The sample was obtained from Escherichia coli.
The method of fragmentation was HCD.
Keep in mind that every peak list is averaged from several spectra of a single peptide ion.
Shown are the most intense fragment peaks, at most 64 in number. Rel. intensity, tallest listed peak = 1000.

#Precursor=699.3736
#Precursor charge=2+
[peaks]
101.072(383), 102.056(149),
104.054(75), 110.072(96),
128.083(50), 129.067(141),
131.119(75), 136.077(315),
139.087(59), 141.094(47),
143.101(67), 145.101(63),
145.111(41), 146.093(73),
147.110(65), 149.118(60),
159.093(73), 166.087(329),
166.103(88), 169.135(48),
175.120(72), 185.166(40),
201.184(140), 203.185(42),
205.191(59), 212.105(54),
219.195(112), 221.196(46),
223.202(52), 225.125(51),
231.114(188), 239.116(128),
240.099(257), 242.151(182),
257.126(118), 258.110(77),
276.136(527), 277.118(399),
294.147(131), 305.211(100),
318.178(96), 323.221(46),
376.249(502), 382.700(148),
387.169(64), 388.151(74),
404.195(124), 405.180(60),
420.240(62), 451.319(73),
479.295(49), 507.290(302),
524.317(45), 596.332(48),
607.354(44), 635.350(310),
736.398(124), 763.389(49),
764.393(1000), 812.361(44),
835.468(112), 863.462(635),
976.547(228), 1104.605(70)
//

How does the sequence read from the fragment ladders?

The neutral mass is 1396.733 Da for the 2+ precursor at m/z 699.3736.

The b ions, taken from the N-terminus, build up from a proton (1.007):
b1 376.249: +375.242 = A with the terminal +304.21
b2 507.290: +131.041 = M
b3 635.350: +128.060 = Q
b4 764.393: +129.043 = E
b5 863.462: +99.069 = V
b6 976.547: +113.085 = L/I
b7 1104.605: +128.058 = Q
Subtracting water and the last b ion from MH+: 275.12 = possibly F + Q

Combined: (itraq8)-AMQEVLQ<gap 275.12>. These steps give only the mass of each gap. Leu and Ile weigh the same, so both are written L.

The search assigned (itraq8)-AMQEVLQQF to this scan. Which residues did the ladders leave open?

- QF: calculated 275.127, observed 275.12
Peptide mass: 1396.733 Da (calculated).

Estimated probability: 0.99
Labelled peaks: 764.393 [b4] | 863.462 [b5] | 276.136 [y2-H2O] | 376.249 [b1] | 277.118 [y2-NH3] | 101.072 [immonium Q] | 166.087 [y1] | 635.350 [b3] | 507.290 [b2] | 240.099 [int. QE-H2O] | 976.547 [b6] | 242.151 [int. LQ] | 102.056 [immonium E] | 294.147 [y2] | 404.195 [y3-H2O] | 736.398 [a4] | 257.126 [int. QQ] | 835.468 [a5] | 305.211 [cleaved tag] | 258.110 [int. QE] | 104.054 [immonium M] | 1104.605 [b7] | 405.180 [y3-NH3] | 479.295 [a2] | 607.354 [a3]